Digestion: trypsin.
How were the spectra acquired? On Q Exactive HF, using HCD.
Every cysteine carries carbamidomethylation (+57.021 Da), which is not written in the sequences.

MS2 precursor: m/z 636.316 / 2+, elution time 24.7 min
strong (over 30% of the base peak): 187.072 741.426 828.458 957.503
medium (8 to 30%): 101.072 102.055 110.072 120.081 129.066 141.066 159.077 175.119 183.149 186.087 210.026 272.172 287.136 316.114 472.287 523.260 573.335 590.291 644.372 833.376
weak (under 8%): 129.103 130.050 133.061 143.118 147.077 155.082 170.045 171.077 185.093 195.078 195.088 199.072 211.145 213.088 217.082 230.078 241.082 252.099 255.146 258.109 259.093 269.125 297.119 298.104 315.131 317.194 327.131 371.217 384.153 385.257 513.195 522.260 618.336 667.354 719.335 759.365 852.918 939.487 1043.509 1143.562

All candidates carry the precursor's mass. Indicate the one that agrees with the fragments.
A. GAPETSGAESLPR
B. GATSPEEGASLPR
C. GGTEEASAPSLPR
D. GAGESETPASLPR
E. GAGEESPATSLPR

The answer is GAGEESPATSLPR, option E.

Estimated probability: 0.99
Marked peaks: 101.072 a2, 102.055 immonium E, 129.066 b2, 159.077 int(GE-CO), 175.119 y1, 183.149 int(LP-CO), 185.093 int(SP), 186.087 b3, 187.072 int(GE), 199.072 int(ES-H2O), 211.145 int(LP), 217.082 int(ES), 241.082 int(EE-H2O), 255.146 y2-NH3, 258.109 int(AGE), 259.093 int(EE), 272.172 y2, 287.136 a4, 297.119 b4-H2O, 298.104 int(GEE-H2O), 315.131 b4, 316.114 int(GEE), 371.217 y7^2, 385.257 y3, 472.287 y4, 513.195 b6-H2O, 573.335 y5, 644.372 y6, 741.426 y7, 828.458 y8, 939.487 y9-H2O, 957.503 y9, 1143.562 y11